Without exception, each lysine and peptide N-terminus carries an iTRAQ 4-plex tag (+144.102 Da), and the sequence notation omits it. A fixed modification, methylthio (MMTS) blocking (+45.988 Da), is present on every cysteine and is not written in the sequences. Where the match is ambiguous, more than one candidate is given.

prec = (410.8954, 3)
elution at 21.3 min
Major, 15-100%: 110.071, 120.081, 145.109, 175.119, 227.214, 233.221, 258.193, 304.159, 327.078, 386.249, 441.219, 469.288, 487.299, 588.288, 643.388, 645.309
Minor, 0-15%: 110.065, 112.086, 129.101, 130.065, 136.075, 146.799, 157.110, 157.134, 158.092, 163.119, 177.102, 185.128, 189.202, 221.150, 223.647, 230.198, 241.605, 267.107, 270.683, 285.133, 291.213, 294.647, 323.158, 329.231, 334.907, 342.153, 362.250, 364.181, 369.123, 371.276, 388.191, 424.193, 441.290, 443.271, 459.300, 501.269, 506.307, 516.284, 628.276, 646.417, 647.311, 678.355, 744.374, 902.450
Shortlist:
- LAGTVGFHER: 99%
Mass error: +0.4 ppm
Stretches of unproven order: none
Assigned peaks: 645.309 -> y5, 441.219 -> y3, 469.288 -> b4-H2O, 120.081 -> F immonium, 487.299 -> b4, 175.119 -> y1, 110.071 -> H immonium, 304.159 -> y2, 145.109 -> cleaved tag, 386.249 -> b3, 588.288 -> y4, 643.388 -> b6, 258.193 -> b1, 424.193 -> y3-NH3, 267.107 -> int. HE, 329.231 -> b2, 323.158 -> y5++, 744.374 -> y6, 230.198 -> a1, 294.647 -> y4++, 158.092 -> y1-NH3, 342.153 -> int. GFH, 902.450 -> y8, 112.086 -> R-NH3 immonium, 285.133 -> int. FH, 364.181 -> y6-NH3++, 157.110 -> y1-H2O

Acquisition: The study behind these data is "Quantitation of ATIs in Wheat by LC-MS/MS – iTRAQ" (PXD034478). Species in the dataset: Triticum aestivum and Triticum turgidum subsp. durum. Amylase/trypsin inhibitors (ATIs) were silenced in common wheat (Bobwhite, by RNAi) and durum wheat (Svevo, by CRISPR-Cas9 editing), and controls and silenced lines were compared by several LC-MS/MS quantitation approaches. In this iTRAQ dataset each durum or common wheat repetition combined the control cultivar (two channels) and one silenced line (two channels) in a 4-plex, fractionated into 12 high-pH fractions. Recorded for this sample: material: wholemeal flour (grain); extract: total extractable protein (50% 1-propanol, Tris-HCl, DTT), tryptic peptides; itraq mix: control cultivar (114, 116) and ATI-silenced line (115, 117). Proteins were cut into peptides with trypsin. Run on Q Exactive HF.